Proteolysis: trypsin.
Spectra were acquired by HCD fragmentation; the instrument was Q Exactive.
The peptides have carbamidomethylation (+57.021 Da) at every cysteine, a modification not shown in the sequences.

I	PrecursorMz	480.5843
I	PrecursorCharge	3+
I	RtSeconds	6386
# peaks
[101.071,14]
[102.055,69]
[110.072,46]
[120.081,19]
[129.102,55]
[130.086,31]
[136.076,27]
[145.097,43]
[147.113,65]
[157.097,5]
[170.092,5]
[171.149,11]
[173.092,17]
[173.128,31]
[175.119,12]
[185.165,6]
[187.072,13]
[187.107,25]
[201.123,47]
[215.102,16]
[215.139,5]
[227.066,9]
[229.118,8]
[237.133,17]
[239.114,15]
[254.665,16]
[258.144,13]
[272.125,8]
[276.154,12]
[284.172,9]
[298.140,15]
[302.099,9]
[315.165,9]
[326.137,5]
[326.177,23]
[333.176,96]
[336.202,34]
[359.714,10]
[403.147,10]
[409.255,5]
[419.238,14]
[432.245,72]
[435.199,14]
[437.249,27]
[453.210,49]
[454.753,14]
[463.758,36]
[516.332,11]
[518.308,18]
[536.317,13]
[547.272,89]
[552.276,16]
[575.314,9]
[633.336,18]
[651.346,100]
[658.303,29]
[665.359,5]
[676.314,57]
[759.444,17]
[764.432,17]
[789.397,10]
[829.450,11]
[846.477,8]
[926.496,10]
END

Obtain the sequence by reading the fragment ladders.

A neutral mass of 1438.731 Da follows from the precursor at m/z 480.5843 with charge 3+.

y ions: C-terminus first, starting mass water plus a proton (19.018):
y1 147.113: +128.095 = K
y2 276.154: +129.041 = E
y3 333.176: +57.022 = G
y4 432.245: +99.069 = V
y5 547.272: +115.027 = D
y6 676.314: +129.042 = E
y7 789.397: +113.083 = L/I
Remaining mass between the last y ion and MH+: 650.34 = a gap of unknown composition

b series, N-terminal end first, starting from the mass of a proton (1.007):
b? 336.202: +335.195 = a gap of unknown composition
b? 437.249: +101.047 = T
b? 536.317: +99.068 = V
b? 651.346: +115.029 = D
b? 764.432: +113.086 = L/I

What the steps support is [335.195]TVDLEDVGEK; they leave the rest open. L = Leu or Ile.

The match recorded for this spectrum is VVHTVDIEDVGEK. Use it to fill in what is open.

The gap of 335.195 is VVH, calculated 335.196.
Whole peptide: calculated 1438.730 Da, measured 1438.731.

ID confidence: near certain, 99%
Marked peaks: immonium E 102.06; immonium H 110.07; y1-H2O 129.10; y1-NH3 130.09; y1 147.11; int. VG 157.10; a2 171.15; int. TV-CO 173.13; int. GE 187.07; int. VD-CO 187.11; int. TV 201.12; int. VD 215.10; int. DI 229.12; int. VH 237.13; int. HT 239.11; y2-H2O 258.14; int. DVG 272.13; y2 276.15; y3-H2O 315.17; b6²⁺ 326.18; y3 333.18; b3 336.20; a4 409.26; b4-H2O 419.24; y4 432.25; b4 437.25; int. HTVD 453.21; b5-H2O 518.31; b5 536.32; y5 547.27; b6-H2O 633.34; b6 651.35; y6-H2O 658.30; y6 676.31; b7 764.43; y7 789.40